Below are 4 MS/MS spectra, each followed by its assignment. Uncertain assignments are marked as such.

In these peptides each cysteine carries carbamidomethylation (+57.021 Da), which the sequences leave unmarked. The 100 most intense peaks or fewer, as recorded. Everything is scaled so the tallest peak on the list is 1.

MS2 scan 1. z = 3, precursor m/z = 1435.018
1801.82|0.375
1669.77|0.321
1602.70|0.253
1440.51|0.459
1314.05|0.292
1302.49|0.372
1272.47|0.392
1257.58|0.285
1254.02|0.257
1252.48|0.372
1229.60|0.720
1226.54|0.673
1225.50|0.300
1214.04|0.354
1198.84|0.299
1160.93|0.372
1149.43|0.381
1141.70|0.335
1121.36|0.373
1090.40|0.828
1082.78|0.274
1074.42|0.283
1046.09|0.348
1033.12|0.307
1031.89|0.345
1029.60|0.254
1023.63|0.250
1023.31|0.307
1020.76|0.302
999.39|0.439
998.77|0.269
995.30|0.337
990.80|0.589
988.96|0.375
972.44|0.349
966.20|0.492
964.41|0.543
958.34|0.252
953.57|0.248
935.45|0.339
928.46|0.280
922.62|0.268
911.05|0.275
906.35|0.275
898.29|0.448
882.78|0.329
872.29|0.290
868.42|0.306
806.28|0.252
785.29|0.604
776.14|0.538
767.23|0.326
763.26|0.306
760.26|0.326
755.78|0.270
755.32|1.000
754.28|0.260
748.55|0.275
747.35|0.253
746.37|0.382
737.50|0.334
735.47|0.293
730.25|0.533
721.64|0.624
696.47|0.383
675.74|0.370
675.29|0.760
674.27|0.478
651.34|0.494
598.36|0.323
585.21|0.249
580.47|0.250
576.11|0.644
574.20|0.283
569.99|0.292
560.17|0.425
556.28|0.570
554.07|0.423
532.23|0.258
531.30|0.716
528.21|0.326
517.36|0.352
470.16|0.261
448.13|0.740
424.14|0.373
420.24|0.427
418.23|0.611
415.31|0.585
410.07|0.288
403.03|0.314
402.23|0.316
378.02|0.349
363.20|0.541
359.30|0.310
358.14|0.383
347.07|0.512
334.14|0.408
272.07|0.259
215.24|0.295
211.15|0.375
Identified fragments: no ion series assigned
Suggested sequence: no confident match

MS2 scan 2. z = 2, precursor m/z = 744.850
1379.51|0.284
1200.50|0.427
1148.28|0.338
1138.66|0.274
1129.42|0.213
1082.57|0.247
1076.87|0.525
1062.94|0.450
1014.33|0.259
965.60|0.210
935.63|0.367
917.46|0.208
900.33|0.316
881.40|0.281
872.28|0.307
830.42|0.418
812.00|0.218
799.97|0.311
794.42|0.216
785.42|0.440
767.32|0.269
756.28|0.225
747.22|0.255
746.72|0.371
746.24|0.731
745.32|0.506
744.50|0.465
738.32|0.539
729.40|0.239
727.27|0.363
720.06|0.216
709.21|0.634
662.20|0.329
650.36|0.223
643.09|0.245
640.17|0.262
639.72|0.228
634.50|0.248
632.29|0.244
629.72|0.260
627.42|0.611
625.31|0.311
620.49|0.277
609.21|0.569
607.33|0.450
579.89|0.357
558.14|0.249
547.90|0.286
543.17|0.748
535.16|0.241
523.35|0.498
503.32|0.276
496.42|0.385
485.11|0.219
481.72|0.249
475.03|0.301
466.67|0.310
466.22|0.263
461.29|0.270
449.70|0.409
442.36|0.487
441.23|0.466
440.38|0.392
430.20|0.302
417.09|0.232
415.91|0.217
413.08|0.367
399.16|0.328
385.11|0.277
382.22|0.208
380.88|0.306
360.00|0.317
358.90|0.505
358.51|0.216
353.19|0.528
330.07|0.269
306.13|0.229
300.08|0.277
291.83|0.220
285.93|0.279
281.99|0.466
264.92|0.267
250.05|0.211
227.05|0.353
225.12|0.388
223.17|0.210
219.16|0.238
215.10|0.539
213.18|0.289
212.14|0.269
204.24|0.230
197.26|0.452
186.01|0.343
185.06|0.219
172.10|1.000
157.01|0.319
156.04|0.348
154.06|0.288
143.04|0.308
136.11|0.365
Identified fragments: no ion series assigned
Suggested sequence: no confident match

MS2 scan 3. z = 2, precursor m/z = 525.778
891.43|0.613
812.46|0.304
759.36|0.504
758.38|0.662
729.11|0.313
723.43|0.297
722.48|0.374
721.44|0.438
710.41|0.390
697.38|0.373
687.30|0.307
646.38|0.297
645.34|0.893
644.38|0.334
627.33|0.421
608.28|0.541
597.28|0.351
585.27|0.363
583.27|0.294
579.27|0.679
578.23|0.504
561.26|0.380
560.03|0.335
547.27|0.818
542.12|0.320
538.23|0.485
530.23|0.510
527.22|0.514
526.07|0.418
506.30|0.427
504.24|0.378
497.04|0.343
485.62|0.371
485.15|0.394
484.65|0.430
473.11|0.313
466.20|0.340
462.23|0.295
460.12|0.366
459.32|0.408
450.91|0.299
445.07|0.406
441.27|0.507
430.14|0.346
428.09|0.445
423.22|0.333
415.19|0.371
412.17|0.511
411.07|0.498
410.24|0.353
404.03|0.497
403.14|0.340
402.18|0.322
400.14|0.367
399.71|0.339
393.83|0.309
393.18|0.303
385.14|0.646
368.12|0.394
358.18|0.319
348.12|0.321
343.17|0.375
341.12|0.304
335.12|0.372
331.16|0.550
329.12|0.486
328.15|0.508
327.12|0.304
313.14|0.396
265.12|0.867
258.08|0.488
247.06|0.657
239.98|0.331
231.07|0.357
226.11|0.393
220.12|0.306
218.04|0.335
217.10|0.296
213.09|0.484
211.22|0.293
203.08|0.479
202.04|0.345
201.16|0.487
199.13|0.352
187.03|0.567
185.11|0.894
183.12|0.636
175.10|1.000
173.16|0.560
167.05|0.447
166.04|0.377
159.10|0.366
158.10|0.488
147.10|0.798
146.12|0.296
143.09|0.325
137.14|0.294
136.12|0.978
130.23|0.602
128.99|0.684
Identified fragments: y1 = 147.10, y2 = 218.04, y4 = 459.32, y5 = 530.23, y6 = 645.34, y7 = 758.38, a2 = 265.12, imm(Y) = 136.12, y6+i = 646.38
Suggested sequence: EYLDAIQAK [0.85]; alternatively another sequence or form [0.15]
Explained intensity: 13%
Bond coverage: 6 of 8
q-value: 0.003

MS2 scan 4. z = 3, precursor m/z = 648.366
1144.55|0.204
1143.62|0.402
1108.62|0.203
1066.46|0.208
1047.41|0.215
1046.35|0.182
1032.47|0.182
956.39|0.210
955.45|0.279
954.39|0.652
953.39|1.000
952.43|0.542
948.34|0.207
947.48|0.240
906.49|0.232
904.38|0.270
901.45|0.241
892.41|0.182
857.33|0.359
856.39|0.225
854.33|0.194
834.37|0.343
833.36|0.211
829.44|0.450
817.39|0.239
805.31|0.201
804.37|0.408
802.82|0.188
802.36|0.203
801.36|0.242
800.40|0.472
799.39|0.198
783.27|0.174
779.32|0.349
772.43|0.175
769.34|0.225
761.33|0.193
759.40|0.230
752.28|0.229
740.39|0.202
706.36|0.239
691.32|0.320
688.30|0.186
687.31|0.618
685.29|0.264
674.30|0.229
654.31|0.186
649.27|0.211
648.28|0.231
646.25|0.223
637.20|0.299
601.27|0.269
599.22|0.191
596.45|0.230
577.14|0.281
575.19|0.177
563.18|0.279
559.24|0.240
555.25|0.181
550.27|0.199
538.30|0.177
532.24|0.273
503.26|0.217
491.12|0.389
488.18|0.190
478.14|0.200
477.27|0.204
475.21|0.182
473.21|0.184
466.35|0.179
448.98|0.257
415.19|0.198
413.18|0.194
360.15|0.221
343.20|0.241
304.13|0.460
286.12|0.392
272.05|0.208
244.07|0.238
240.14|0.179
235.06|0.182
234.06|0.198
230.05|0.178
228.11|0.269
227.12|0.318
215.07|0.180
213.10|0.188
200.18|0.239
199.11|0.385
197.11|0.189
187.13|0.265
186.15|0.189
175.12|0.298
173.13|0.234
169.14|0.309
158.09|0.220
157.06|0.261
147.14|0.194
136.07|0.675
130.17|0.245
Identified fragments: y1 = 147.14, y5 = 577.14, y6 = 706.36, y7 = 834.37, y8 = 947.48, y10 = 1143.62, b4 = 491.12, b6 = 687.31, b7 = 800.40, b10(2+) = 555.25, y5-18 = 559.24, b4-18 = 473.21, a7 = 772.43, imm(Y) = 136.07, b7+i = 801.36, y10+i = 1144.55
Suggested sequence: KQAYPVIPVIQETTVEK [0.95]
Explained intensity: 19%
Bond coverage: 8 of 16
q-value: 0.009

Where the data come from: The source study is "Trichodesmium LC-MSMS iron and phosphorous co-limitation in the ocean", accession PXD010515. The sample comes from Trichodesmium erythraeum IMS101. Sample conditions: strain: IMS101. Digestion was done with trypsin. Instrument of acquisition: Orbitrap Fusion. MS2 resolution: low (0.5 m/z tolerance).